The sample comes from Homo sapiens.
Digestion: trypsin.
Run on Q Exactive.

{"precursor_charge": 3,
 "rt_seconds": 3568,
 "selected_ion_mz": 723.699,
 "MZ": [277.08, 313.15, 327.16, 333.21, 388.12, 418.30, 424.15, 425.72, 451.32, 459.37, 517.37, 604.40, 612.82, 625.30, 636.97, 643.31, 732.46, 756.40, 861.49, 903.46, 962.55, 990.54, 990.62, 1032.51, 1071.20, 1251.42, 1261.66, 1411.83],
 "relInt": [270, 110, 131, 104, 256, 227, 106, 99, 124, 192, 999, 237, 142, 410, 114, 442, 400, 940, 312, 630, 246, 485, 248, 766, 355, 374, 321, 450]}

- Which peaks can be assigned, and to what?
  277.08 = int EM(+15.99), 313.15 = y6-H2O++, 418.30 = b1, 424.15 = int M(+15.99)EF, 517.37 = b2, 604.40 = b3, 625.30 = y6-H2O, 643.31 = y6, 732.46 = b4, 756.40 = y7, 861.49 = b5, 903.46 = y8, 962.55 = a6, 990.54 = b6, 1032.51 = y9

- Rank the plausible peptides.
  (+304.21)-LVSQEEM(+15.99)EFIQRGGPE - firm, 99%

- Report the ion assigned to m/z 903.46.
  At m/z 903.46: y8, corresponding to the last 8 residues (FIQRGGPE), charge 1+.

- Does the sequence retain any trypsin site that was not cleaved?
  Missed cleavage count: 1; located after R12.

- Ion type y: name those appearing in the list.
  y6, y7, y8 and y9.

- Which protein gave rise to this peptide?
  Alpha-ketoglutarate dehydrogenase component 4 (KGD4, P82909), residues 88 to 103.